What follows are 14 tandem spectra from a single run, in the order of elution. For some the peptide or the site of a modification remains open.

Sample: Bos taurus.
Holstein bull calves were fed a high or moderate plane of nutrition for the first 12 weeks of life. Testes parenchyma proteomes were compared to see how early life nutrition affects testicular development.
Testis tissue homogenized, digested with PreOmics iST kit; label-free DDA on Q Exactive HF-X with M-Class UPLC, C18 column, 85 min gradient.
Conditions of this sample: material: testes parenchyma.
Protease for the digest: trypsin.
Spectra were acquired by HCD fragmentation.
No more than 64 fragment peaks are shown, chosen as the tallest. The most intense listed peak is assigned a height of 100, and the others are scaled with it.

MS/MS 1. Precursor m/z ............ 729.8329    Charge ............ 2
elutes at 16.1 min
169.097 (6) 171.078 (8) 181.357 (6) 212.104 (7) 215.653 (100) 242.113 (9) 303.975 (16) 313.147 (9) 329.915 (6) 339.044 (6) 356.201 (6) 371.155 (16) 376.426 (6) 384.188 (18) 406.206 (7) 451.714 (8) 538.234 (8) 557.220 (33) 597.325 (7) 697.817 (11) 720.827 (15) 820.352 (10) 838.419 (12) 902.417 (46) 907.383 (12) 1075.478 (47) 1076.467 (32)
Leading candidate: GP[+15.9949]AAEDEEAGQGRR (tentative)
Assignments: 171.078 = b2 | 242.113 = b3 | 313.147 = b4 | 557.220 = b6 | 720.827 = p-H2O++

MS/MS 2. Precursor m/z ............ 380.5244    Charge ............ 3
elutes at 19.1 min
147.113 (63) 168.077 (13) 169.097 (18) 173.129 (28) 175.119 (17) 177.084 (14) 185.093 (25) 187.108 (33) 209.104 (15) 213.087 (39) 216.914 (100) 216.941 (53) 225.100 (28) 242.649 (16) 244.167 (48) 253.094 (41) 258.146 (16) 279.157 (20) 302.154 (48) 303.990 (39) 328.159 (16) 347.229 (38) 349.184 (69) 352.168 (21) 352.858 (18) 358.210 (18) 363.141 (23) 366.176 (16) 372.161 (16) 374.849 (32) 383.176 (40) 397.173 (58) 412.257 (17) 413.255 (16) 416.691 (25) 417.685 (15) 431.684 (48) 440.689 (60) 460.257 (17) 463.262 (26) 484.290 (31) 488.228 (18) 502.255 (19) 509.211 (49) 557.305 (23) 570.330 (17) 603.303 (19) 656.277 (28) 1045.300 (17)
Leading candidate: HDQQFHSLK (confident)
Assignments: 147.113 = y1 | 347.229 = y3 | 484.290 = y4 | 242.649 = y4++ | 253.094 = b2 | 509.211 = b4 | 656.277 = b5 | 397.173 = b6++ | 440.689 = b7++ | 363.141 = b3-H2O | 431.684 = b7-H2O++ | 488.228 = b8-H2O++ | 225.100 = a2 | 374.849 = p-NH3+++

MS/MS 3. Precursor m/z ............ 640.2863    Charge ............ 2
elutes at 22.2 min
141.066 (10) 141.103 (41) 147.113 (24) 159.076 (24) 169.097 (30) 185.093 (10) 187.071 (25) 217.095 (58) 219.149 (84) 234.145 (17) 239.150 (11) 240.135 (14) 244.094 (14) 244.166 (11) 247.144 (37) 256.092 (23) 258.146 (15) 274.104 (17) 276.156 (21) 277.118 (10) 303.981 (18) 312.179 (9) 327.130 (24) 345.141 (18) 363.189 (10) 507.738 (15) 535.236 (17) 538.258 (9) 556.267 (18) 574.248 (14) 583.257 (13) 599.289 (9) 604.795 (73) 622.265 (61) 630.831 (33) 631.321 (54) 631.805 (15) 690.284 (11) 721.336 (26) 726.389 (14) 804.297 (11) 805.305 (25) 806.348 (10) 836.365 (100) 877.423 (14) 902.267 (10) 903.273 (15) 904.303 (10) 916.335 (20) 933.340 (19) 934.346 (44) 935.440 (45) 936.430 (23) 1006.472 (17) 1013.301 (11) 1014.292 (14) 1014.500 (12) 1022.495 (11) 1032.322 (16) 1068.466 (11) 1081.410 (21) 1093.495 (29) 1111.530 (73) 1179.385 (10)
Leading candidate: GQ[+0.9840]SAVDVSGDESK (confident)
Assignments: 147.113 = y1 | 234.145 = y2 | 363.189 = y3 | 535.236 = y5 | 622.265 = y6 | 721.336 = y7 | 836.365 = y8 | 935.440 = y9 | 1006.472 = y10 | 1093.495 = y11 | 187.071 = b2 | 274.104 = b3 | 345.141 = b4 | 256.092 = b3-H2O | 327.130 = b4-H2O | 159.076 = a2 | 240.135 = int(SAV-H2O) | 258.146 = int(SAV)

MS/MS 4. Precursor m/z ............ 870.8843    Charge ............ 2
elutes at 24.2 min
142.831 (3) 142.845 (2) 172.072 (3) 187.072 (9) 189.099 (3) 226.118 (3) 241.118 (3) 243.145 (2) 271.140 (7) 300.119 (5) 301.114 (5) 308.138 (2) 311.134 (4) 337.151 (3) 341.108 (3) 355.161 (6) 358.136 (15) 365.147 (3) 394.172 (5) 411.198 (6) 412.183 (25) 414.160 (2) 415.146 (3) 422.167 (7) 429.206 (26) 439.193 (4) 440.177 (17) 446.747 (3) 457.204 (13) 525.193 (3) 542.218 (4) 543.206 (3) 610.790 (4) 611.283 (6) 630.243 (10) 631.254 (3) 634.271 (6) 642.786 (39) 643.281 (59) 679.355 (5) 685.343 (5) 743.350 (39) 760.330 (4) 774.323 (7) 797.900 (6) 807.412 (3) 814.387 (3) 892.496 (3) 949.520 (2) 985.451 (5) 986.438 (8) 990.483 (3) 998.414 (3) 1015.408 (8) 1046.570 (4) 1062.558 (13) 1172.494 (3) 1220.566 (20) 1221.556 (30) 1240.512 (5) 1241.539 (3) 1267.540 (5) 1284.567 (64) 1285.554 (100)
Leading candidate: GENGVP[+15.9949]GENGAP[+15.9949]GPMGP[+15.9949]R (doubtful); alternatively GENGVP[+15.9949]GENGAP[+15.9949]GPM[+15.9949]GPR (doubtful)
These differ only in where the modification sits.
Assignments, assuming the first: 743.350 = y7 | 814.387 = y8 | 985.451 = y10 | 1284.567 = y13 | 642.786 = y13++ | 187.072 = b2 | 301.114 = b3 | 358.136 = b4 | 457.204 = b5 | 998.414 = b11 | 271.140 = y2-NH3 | 1267.540 = y13-NH3 | 634.271 = y13-NH3++ | 341.108 = b4-NH3 | 439.193 = b5-H2O | 440.177 = b5-NH3 | 429.206 = a5 | 300.119 = int(P[+15.9949]GE) | 414.160 = int(P[+15.9949]GEN) | 542.218 = int(P[+15.9949]GENGA)

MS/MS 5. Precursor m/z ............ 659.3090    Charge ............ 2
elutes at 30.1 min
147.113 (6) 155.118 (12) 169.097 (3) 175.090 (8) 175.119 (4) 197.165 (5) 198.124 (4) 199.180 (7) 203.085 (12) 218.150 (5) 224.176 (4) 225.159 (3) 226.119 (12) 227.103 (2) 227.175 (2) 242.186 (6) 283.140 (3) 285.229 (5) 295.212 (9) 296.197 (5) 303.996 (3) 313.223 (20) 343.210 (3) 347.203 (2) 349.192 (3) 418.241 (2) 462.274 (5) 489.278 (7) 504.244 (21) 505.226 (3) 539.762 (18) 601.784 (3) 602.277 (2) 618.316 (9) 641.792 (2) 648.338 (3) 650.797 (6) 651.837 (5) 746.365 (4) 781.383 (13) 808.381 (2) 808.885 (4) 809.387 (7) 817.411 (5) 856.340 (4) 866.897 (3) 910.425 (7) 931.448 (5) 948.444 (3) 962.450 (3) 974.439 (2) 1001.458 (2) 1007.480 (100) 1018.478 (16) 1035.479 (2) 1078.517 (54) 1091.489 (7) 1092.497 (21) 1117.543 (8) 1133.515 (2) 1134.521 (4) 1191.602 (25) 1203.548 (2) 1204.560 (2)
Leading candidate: PQGSGNEADLMAK (confident)
Assignments: 147.113 = y1 | 218.150 = y2 | 349.192 = y3 | 462.274 = y4 | 648.338 = y6 | 948.444 = y9 | 1035.479 = y10 | 1092.497 = y11 | 226.119 = b2 | 283.140 = b3 | 856.340 = b9 | 198.124 = a2 | 650.797 = p-NH3++

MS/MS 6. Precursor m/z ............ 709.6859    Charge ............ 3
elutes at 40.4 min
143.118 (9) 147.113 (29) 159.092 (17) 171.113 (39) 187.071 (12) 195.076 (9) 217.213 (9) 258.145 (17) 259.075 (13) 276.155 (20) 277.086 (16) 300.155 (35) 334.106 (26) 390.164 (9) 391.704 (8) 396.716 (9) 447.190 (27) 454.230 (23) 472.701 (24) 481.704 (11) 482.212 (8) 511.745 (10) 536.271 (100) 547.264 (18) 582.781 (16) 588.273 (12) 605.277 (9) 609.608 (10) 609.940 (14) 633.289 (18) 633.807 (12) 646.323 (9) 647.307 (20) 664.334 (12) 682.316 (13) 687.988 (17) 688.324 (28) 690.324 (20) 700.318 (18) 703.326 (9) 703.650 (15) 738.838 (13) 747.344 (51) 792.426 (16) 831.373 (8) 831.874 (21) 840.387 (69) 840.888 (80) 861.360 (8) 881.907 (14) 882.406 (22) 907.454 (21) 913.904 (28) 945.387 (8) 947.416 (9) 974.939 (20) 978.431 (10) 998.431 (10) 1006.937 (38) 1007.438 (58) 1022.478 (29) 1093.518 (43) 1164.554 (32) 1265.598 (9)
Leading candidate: SASSGQIYLEGATVQITC[+57.0215]NK (doubtful)
Assignments: 147.113 = y1 | 390.164 = b5 | 907.454 = b9 | 1093.518 = b11 | 1164.554 = b12 | 1265.598 = b13

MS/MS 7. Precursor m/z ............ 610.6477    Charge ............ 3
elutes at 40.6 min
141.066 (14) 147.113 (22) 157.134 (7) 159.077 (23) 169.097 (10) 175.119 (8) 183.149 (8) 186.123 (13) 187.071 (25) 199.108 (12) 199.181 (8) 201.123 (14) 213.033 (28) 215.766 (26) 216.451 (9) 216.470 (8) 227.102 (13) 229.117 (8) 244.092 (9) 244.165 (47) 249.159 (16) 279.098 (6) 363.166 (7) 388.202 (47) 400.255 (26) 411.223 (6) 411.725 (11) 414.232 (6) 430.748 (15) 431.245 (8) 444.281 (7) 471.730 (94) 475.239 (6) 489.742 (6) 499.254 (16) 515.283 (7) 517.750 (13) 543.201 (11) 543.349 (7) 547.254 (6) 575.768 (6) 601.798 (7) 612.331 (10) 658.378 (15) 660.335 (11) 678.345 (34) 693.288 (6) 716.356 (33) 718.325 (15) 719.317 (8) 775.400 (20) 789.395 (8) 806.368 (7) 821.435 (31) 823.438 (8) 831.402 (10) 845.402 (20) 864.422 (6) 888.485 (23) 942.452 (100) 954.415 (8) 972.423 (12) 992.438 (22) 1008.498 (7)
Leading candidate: YLK[+57.0215]SEPIPESNDGPVK (leaning)
Assignments: 147.113 = y1 | 400.255 = y4 | 515.283 = y5 | 716.356 = y7 | 845.402 = y8 | 942.452 = y9 | 471.730 = y9++ | 678.345 = b5 | 775.400 = b6 | 388.202 = b6++ | 888.485 = b7 | 660.335 = b5-H2O | 249.159 = a2 | 199.108 = int(EP-CO) | 227.102 = int(EP) | 499.254 = int(K[+57.0215]SEP) | 543.201 = int(PESND)

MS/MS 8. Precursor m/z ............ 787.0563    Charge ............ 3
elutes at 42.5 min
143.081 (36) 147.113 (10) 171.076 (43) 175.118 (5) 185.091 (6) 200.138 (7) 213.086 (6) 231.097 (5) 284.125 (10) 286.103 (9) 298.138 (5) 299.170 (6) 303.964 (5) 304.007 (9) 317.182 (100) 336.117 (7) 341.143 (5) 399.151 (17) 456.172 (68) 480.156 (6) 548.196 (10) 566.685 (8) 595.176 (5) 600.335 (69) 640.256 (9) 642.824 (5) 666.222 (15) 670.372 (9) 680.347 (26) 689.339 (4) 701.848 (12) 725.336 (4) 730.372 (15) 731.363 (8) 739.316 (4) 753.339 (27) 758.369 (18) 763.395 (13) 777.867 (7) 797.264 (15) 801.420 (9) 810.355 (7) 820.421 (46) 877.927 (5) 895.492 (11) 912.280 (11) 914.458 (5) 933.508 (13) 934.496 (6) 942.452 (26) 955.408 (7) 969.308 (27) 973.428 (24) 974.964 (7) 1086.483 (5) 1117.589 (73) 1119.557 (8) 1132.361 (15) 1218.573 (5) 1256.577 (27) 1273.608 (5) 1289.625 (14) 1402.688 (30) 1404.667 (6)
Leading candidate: APELGHGVEGGN[+0.9840]VAKPDPEVTER (leaning)
Assignments: 175.118 = y1 | 730.372 = y6 | 942.452 = y8 | 877.927 = y17++ | 974.964 = y19++ | 298.138 = b3 | 1218.573 = b13 | 1289.625 = b14

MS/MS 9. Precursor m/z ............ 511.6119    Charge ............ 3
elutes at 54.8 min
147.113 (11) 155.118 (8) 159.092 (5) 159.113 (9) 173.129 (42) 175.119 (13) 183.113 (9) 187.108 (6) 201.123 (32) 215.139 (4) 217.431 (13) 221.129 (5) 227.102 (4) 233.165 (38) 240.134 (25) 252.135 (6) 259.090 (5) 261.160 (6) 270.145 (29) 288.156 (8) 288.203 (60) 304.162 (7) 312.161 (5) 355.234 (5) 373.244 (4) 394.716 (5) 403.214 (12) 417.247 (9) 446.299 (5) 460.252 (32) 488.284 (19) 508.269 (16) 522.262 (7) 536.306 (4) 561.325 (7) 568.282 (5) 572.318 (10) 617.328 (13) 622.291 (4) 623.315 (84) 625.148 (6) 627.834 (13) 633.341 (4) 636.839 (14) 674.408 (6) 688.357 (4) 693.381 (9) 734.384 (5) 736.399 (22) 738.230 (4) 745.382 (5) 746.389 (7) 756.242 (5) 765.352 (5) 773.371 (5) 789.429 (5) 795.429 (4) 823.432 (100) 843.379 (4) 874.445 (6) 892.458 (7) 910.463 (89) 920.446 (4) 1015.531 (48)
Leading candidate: FIEKPEDLDK[+58.0055]LK (leaning)
Assignments: 147.113 = y1 | 446.299 = y3 | 561.325 = y4 | 674.408 = y5 | 789.429 = y6 | 1015.531 = y8 | 508.269 = y8++ | 572.318 = y9++ | 636.839 = y10++ | 693.381 = y11++ | 261.160 = b2 | 215.139 = y3-NH3++ | 627.834 = y10-H2O++ | 233.165 = a2

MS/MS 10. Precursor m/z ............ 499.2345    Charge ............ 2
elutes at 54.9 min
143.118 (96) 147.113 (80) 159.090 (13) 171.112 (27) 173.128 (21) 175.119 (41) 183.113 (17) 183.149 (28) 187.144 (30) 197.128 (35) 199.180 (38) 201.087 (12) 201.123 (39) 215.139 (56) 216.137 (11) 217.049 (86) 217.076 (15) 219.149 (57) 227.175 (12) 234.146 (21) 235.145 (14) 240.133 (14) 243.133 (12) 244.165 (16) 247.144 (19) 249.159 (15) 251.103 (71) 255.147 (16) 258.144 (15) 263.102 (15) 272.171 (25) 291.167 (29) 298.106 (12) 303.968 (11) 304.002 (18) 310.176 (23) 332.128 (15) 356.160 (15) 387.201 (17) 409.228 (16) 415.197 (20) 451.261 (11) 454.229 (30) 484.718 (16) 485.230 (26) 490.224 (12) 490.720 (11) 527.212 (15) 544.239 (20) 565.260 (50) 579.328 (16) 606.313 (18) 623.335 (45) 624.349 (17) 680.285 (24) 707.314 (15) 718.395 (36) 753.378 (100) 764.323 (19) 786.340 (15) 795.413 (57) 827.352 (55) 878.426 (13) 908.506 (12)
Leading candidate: GLFDE[-18.0106]YGSK (leaning); alternatively GLFD[-18.0106]EYGSK (doubtful)
These differ only in where the modification sits.
Assignments, assuming the first: 147.113 = y1 | 234.146 = y2 | 291.167 = y3 | 454.229 = y4 | 565.260 = y5 | 680.285 = y6 | 827.352 = y7 | 171.112 = b2 | 544.239 = b5 | 764.323 = b7 | 216.137 = y2-H2O | 415.197 = b4-H2O | 143.118 = a2 | 490.224 = p-H2O++ | 490.720 = p-NH3++

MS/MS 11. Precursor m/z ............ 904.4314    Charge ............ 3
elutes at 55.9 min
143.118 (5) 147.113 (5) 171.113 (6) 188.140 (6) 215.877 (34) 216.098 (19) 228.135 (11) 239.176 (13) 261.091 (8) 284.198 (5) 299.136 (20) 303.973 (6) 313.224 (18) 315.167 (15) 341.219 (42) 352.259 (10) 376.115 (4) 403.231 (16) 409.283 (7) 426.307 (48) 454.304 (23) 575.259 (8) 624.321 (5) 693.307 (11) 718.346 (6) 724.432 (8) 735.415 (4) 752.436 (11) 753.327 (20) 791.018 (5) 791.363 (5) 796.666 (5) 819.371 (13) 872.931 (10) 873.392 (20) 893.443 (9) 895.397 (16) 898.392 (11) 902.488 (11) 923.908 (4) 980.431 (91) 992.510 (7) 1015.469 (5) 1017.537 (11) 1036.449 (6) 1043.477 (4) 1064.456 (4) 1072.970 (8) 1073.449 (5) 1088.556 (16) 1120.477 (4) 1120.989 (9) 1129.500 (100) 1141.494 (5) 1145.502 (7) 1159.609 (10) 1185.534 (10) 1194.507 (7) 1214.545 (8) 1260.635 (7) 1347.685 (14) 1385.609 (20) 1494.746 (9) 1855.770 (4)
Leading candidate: GLLGLP[+15.9949]GQP[+15.9949]GP[+15.9949]PGHP[+15.9949]GPP[+15.9949]GEPGM[+15.9949]DGAAGK (doubtful); alternatively GLLGLP[+15.9949]GQP[+15.9949]GPP[+15.9949]GHP[+15.9949]GP[+15.9949]PGEPGM[+15.9949]DGAAGK (doubtful); alternatively GLLGLP[+15.9949]GQP[+15.9949]GP[+15.9949]PGHP[+15.9949]GP[+15.9949]PGEP[+15.9949]GMDGAAGK (doubtful)
These differ only in where the modification sits.
Assignments, assuming the first: 147.113 = y1 | 403.231 = y5 | 819.371 = y9 | 1385.609 = y15 | 693.307 = y15++ | 895.397 = y19++ | 923.908 = y20++ | 980.431 = y21++ | 1072.970 = y23++ | 1129.500 = y24++ | 1214.545 = y26++ | 171.113 = b2 | 284.198 = b3 | 341.219 = b4 | 454.304 = b5 | 752.436 = b8 | 753.327 = y16-NH3++ | 1064.456 = y23-NH3++ | 1120.989 = y24-NH3++ | 1017.537 = b11-H2O | 143.118 = a2 | 313.224 = a4 | 426.307 = a5 | 724.432 = a8 | 299.136 = int(P[+15.9949]GQ) | 575.259 = int(P[+15.9949]GP[+15.9949]PGH)

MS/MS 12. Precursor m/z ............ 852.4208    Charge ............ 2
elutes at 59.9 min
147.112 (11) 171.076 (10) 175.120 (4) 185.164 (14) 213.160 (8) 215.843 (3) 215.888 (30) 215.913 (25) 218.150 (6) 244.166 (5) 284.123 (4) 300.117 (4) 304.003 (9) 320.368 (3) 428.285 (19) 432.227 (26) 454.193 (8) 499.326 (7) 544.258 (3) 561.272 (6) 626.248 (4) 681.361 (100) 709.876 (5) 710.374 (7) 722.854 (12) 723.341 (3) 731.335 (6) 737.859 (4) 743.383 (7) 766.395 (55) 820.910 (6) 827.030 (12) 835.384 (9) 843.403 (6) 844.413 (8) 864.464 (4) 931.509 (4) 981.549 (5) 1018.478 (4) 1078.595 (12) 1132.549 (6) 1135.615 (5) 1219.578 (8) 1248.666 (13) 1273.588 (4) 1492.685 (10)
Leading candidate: GDP[+15.9949]GP[+15.9949]P[+15.9949]GPPPLIEPGMK (fairly confident)
Assignments: 147.112 = y1 | 432.227 = y4 | 561.272 = y5 | 981.549 = y9 | 1078.595 = y10 | 1135.615 = y11 | 1248.666 = y12 | 681.361 = y13++ | 709.876 = y14++ | 766.395 = y15++ | 626.248 = b7 | 843.403 = p-H2O++ | 171.076 = int(P[+15.9949]G) | 284.123 = int(P[+15.9949]GP[+15.9949]) | 454.193 = int(P[+15.9949]GP[+15.9949]P[+15.9949]G) | 710.374 = y14++ 13C

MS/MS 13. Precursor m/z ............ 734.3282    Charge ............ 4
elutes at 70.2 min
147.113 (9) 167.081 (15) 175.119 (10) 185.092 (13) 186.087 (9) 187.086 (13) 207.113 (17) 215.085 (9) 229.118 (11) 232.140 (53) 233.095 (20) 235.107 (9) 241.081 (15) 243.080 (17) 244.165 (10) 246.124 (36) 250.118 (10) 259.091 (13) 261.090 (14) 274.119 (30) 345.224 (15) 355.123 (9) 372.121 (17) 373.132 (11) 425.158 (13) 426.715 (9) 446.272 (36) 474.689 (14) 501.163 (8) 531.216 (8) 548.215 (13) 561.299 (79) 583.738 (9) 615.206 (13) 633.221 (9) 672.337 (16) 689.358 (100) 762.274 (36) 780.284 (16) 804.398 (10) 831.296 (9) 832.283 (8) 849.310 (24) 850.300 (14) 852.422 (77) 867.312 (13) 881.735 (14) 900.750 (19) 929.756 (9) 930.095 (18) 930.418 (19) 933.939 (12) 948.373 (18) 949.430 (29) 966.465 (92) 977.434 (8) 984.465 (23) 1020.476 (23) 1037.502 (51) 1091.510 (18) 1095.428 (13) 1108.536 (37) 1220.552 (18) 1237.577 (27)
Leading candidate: SWQEGDTYTC[+57.0215]VVMHEALHNHYTQK (leaning)
Assignments: 147.113 = y1 | 804.398 = y13++ | 933.939 = y15++ | 984.465 = y16++ | 274.119 = b2 | 531.216 = b4 | 246.124 = a2

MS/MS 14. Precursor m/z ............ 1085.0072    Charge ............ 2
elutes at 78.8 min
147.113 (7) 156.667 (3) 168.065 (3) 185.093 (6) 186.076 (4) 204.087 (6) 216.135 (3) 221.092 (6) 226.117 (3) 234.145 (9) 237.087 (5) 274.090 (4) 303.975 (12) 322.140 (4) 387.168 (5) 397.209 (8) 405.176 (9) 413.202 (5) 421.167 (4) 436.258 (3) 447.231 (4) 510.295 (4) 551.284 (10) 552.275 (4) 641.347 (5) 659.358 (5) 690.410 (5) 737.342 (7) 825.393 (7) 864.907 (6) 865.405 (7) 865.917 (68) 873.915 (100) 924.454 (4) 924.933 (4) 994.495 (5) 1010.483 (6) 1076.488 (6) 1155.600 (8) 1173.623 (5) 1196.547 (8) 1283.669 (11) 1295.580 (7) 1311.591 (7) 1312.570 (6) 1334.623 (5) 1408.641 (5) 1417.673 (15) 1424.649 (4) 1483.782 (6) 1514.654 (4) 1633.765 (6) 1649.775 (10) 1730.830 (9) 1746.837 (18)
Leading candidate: unknown